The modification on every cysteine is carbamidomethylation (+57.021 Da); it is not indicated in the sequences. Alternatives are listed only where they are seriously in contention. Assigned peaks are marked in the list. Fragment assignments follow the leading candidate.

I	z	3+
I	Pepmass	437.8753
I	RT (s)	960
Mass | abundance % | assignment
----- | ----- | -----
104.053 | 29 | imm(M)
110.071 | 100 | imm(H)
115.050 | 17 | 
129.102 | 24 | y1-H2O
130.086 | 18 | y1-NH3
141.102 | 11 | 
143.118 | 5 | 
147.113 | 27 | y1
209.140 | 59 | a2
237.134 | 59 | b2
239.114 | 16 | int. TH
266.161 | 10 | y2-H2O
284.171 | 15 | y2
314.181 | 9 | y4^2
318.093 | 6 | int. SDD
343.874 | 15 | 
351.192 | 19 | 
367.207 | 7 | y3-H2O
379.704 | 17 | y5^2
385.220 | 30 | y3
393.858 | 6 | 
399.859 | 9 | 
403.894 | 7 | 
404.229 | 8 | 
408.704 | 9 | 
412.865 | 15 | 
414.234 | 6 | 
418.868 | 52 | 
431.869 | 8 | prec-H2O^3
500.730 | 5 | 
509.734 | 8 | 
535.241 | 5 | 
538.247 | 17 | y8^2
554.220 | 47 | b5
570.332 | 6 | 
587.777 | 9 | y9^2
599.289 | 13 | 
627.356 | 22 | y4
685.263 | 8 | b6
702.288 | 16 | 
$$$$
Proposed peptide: HVSDDMK[+114.0429]THK, 99%
Monoisotopic mass: 1310.6037 Da
Bond coverage: 7 of 9
Source protein: Adenylyl cyclase-associated protein 1 (Cap1, P40124)
Protein's organism: Mus musculus

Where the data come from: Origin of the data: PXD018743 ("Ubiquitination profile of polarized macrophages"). Material from Mus musculus was analysed. Experimental condition: material: macrophages; treatment: vehicle (PBS); extract: K-ε-GG ubiquitin remnant peptide enrichment. Digestion was done with trypsin. Mass spectrometer: Q Exactive. Fragmentation method: HCD.